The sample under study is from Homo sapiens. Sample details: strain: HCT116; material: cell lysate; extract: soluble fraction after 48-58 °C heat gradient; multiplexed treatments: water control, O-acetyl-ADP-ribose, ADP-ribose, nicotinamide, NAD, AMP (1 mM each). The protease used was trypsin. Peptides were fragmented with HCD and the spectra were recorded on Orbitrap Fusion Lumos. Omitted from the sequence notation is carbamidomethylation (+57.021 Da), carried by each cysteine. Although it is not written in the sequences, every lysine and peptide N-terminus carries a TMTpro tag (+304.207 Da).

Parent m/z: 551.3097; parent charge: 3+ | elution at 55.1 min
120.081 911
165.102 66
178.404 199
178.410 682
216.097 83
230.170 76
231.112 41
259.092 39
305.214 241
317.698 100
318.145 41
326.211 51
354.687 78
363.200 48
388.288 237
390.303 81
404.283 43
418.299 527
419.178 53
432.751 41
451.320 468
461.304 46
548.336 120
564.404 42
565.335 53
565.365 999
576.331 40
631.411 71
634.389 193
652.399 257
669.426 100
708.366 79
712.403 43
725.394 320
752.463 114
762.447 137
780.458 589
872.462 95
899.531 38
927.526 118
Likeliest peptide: LFSQFCNK
Confidence in the match: high
Elemental formula: C63[13C]14H120N14[15N]4O19S; Calculated monoisotopic mass: 1650.9049 Da; Precursor error: +1.4 ppm; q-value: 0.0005; Protein: Protein-lysine N-trimethyltransferase SMYD5 (SMYD5, Q6GMV2); Residues: 189-196; Organism: Homo sapiens; Observed mass: 1650.907 Da; Stretches of unproven order: C6-N7
Marked peaks: 120.081 -> imm(F), 216.097 -> int. SQ, 305.214 -> cleaved tag, 354.687 -> y3-NH3++, 363.200 -> y3++, 390.303 -> a1, 418.299 -> b1, 451.320 -> y1, 548.336 -> y2-NH3, 565.365 -> b2, 634.389 -> b3-H2O, 652.399 -> b3, 708.366 -> y3-NH3, 725.394 -> y3, 752.463 -> a4, 762.447 -> b4-H2O, 780.458 -> b4, 872.462 -> y4, 899.531 -> a5, 927.526 -> b5